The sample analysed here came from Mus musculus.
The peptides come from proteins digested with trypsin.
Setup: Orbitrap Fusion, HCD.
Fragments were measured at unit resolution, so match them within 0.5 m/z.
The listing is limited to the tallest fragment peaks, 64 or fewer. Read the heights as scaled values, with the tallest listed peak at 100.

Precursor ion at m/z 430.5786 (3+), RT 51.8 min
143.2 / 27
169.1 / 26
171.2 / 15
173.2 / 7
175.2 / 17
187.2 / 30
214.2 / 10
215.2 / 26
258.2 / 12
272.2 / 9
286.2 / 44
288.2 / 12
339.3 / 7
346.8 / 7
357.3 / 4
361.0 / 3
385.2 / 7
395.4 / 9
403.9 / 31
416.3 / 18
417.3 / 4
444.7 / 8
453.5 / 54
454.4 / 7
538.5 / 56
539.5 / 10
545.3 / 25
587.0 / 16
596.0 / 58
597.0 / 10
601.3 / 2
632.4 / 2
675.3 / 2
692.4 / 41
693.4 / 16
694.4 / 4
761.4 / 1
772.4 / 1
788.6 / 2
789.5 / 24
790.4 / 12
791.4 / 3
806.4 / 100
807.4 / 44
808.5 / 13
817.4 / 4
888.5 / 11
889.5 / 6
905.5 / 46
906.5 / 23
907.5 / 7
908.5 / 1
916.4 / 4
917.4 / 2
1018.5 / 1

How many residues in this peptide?
The peptide has 11 residues.

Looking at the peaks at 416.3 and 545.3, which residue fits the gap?
The residue mass of glutamate (E) is 129.0, which matches the gap of 129.0.

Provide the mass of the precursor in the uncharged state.
With 1.00728 as the proton mass, (m/z − 1.00728) × 3 = 1288.714 Da.

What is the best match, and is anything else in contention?
VDGLVNFEKLR (99%)

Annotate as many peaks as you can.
{"175.2": "y1", "187.2": "a2", "215.2": "b2", "272.2": "b3", "288.2": "y2", "346.8": "y5^2+", "357.3": "a4", "385.2": "b4", "403.9": "y6^2+", "416.3": "y3", "417.3": "y3 13C", "453.5": "y7^2+", "538.5": "y9^2+", "545.3": "y4", "587.0": "y10-18^2+", "596.0": "y10^2+", "675.3": "y5-17", "692.4": "y5", "693.4": "y5 13C", "789.5": "y6-17", "790.4": "y6-17 13C", "806.4": "y6", "807.4": "y6 13C", "888.5": "y7-17", "889.5": "y7-17 13C", "905.5": "y7", "906.5": "y7 13C", "1018.5": "y8"}

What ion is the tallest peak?
That peak, m/z 806.4, is y6: the last 6 residues (NFEKLR), charge 1+.

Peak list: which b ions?
b2, b3 and b4.

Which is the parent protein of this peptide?
Rap guanine nucleotide exchange factor 2 (Rapgef2, Q8CHG7), residues 888 to 898; it is shared, with other genes numbering 1.